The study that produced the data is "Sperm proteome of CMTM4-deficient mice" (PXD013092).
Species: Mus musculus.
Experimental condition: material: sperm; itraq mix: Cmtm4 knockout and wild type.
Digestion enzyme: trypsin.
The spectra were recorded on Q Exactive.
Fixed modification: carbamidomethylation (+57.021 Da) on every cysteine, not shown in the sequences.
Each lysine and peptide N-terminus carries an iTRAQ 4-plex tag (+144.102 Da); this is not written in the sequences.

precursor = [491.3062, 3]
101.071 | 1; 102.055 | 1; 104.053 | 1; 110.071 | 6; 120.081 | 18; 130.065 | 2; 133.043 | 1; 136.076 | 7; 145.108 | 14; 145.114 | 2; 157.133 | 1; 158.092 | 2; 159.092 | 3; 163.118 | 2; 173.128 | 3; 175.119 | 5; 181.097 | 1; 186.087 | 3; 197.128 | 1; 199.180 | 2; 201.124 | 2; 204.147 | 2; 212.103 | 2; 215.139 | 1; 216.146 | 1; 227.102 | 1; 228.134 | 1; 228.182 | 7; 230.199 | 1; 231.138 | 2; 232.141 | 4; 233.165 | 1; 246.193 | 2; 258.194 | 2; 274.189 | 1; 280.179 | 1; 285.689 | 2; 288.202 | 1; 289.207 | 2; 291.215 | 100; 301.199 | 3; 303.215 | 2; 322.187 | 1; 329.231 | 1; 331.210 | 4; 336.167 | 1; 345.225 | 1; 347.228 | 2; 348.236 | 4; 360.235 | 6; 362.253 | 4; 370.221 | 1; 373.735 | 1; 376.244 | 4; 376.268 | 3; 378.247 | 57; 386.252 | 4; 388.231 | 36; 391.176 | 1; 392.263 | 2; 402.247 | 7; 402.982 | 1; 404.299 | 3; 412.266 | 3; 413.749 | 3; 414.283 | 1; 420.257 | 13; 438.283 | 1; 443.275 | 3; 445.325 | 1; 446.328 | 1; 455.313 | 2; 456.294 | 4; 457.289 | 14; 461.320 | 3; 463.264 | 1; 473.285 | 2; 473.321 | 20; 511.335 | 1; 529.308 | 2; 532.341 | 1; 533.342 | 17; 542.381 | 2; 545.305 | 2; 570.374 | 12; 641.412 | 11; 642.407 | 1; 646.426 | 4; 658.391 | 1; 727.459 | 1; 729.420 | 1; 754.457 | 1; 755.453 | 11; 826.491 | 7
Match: LQALANALLEK (0.99)
Molecular formula: C61[13C]6H118N16[15N]2O18
Error: -3.1 ppm
From protein: Mitochondrial inner membrane m-AAA protease component paraplegin (Spg7, Q3ULF4)
Taxon: Mus musculus
Order not fixed by the main ion series: none
Peak assignments: y1 = 291.22 | y3 = 533.34 | intact tag = 145.11 | b3 = 457.29 | y2 = 420.26 | b4 = 570.37 | b6 = 755.45 | b5 = 641.41 | b7 = 826.49 | y2-H2O = 402.25 | b2 = 386.25 | y4 = 646.43 | b1 = 258.19 | a4 = 542.38 | a1 = 230.20 | imm. Q = 101.07 | y1-NH3 = 274.19 | a6 = 727.46 | imm. E = 102.06